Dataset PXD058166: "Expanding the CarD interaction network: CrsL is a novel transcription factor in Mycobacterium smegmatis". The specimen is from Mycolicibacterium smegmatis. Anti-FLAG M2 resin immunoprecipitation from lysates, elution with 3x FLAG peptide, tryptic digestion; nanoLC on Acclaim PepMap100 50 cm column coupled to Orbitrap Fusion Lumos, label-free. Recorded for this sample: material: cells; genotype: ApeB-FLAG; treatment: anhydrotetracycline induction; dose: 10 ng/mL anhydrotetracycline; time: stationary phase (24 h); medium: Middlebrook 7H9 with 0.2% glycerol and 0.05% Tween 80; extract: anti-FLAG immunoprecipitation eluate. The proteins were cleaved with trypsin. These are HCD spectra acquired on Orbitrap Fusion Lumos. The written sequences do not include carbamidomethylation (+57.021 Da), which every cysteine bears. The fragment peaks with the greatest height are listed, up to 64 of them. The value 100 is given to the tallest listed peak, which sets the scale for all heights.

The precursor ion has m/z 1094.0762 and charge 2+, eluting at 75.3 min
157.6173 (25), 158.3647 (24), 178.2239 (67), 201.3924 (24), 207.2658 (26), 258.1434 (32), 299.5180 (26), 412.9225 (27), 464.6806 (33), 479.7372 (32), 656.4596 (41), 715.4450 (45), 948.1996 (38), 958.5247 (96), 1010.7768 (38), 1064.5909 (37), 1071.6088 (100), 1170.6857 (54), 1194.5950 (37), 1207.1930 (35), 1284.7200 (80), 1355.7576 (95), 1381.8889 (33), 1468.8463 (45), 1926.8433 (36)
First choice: TVGMSGADLANVINEAALLTAR
Est. probability: 0.90
Other possibilities: -
Chemical formula: C92H159N27O32S
Error: +0.6 ppm
Matched intensity: 49%
Order not shown by the fragments: T1-G3, M4-D8, N14-E15, A16-R22
What each peak is: {"258.1434": "b3", "715.4450": "y7", "958.5247": "y9", "1071.6088": "y10", "1170.6857": "y11", "1284.7200": "y12", "1355.7576": "y13", "1468.8463": "y14"}